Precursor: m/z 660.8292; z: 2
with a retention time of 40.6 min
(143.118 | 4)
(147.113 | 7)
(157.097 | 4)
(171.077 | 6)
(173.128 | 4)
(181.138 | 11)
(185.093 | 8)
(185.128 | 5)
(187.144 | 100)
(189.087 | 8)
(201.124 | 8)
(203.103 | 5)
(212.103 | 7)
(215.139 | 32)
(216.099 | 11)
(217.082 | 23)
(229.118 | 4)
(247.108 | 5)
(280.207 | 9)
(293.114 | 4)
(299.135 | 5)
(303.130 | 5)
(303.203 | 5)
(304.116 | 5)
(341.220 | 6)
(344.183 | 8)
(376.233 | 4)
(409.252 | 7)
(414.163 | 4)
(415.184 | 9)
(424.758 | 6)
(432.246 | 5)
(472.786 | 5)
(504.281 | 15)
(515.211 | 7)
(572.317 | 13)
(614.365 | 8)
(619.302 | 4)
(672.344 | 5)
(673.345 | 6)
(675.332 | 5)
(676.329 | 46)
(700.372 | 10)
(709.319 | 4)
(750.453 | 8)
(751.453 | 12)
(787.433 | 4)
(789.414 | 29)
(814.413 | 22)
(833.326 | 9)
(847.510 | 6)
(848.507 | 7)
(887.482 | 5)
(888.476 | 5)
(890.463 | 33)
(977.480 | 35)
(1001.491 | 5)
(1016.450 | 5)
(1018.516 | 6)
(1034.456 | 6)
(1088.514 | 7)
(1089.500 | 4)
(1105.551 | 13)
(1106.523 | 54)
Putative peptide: TLEYNQYEVR(+6.02), probability 99%
PTMs: a heavy SILAC label on R10 | Formula: C52[13C]6H87N15O20 | Error: -1.1 ppm | Bonds covered: 8 of 9 | Source protein: Pecanex-like protein 1 (PCNX1, Q96RV3) | Residues: 1330-1339 | Species: Homo sapiens | Measured neutral mass: 1319.644 Da | Order not fixed by the main ion series: T1-L2
Annotated peaks:
(143.118 | 4) = ?
(147.113 | 7) = ?
(157.097 | 4) = ?
(171.077 | 6) = ?
(173.128 | 4) = ?
(181.138 | 11) = y1
(185.093 | 8) = ?
(185.128 | 5) = ?
(187.144 | 100) = a2
(189.087 | 8) = ?
(201.124 | 8) = internal EV-28
(203.103 | 5) = ?
(212.103 | 7) = ?
(215.139 | 32) = b2
(216.099 | 11) = ?
(217.082 | 23) = ?
(229.118 | 4) = internal EV
(247.108 | 5) = ?
(280.207 | 9) = y2
(293.114 | 4) = internal EY
(299.135 | 5) = ?
(303.130 | 5) = ?
(303.203 | 5) = ?
(304.116 | 5) = ?
(341.220 | 6) = ?
(344.183 | 8) = b3
(376.233 | 4) = ?
(409.252 | 7) = y3
(414.163 | 4) = ?
(415.184 | 9) = ?
(424.758 | 6) = ?
(432.246 | 5) = ?
(472.786 | 5) = ?
(504.281 | 15) = ?
(515.211 | 7) = ?
(572.317 | 13) = y4
(614.365 | 8) = ?
(619.302 | 4) = ?
(672.344 | 5) = ?
(673.345 | 6) = ?
(675.332 | 5) = ?
(676.329 | 46) = ?
(700.372 | 10) = y5
(709.319 | 4) = ?
(750.453 | 8) = ?
(751.453 | 12) = ?
(787.433 | 4) = ?
(789.414 | 29) = ?
(814.413 | 22) = y6
(833.326 | 9) = ?
(847.510 | 6) = ?
(848.507 | 7) = ?
(887.482 | 5) = ?
(888.476 | 5) = ?
(890.463 | 33) = ?
(977.480 | 35) = y7
(1001.491 | 5) = ?
(1016.450 | 5) = ?
(1018.516 | 6) = ?
(1034.456 | 6) = ?
(1088.514 | 7) = y8-18
(1089.500 | 4) = y8-17
(1105.551 | 13) = ?
(1106.523 | 54) = y8

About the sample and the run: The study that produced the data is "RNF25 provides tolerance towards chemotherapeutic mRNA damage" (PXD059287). Sample organism: Homo sapiens. Protease: trypsin. MS instrument: Q Exactive Plus | fragmentation: HCD.